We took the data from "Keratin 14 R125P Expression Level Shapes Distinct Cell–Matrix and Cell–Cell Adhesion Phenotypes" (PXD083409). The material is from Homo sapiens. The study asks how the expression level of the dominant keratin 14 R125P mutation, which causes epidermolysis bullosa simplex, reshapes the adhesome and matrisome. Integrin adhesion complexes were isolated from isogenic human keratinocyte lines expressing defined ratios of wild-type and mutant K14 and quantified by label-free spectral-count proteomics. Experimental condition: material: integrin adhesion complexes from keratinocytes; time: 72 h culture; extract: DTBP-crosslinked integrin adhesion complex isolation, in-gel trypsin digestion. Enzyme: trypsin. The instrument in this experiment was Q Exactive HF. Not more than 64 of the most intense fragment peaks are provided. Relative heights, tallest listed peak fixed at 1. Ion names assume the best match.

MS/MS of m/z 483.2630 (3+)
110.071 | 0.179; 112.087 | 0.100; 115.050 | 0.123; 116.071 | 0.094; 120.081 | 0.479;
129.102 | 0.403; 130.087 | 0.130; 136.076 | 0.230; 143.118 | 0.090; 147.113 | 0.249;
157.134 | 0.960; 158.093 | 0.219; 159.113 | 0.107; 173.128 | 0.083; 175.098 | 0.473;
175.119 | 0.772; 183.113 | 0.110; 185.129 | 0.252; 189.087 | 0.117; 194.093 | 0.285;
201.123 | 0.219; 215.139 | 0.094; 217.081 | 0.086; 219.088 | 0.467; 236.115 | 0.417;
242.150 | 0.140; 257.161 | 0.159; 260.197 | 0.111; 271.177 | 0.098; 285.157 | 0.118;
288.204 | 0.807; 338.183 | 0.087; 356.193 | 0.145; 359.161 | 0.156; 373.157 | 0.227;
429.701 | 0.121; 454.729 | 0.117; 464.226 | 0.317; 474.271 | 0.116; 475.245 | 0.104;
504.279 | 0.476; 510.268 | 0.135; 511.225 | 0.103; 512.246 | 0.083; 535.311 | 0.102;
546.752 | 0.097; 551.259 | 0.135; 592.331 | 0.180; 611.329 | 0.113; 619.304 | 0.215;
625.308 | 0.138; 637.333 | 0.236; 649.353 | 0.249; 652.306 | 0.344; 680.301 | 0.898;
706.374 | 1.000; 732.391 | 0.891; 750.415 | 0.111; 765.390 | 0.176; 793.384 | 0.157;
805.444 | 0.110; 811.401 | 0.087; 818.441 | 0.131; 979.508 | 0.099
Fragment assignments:
  147.113 y1
  260.197 y2
  535.311 y5
  592.331 y6
  649.353 y7
  706.374 y8
  805.444 y9
  979.508 y11
  185.129 b2
  242.150 b3
  356.193 b5
  129.102 y1-H2O
  130.087 y1-NH3
  338.183 b5-H2O
  157.134 a2
  285.157 int IGGG
Suggested sequence: AIGGGLSSVGGGSSTIK
Confidence: 0.99
Modifications: none | Theoretical neutral mass: 1446.7678 Da | Share of listed intensity explained: 27% | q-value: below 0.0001 | Measured neutral mass: 1446.767 Da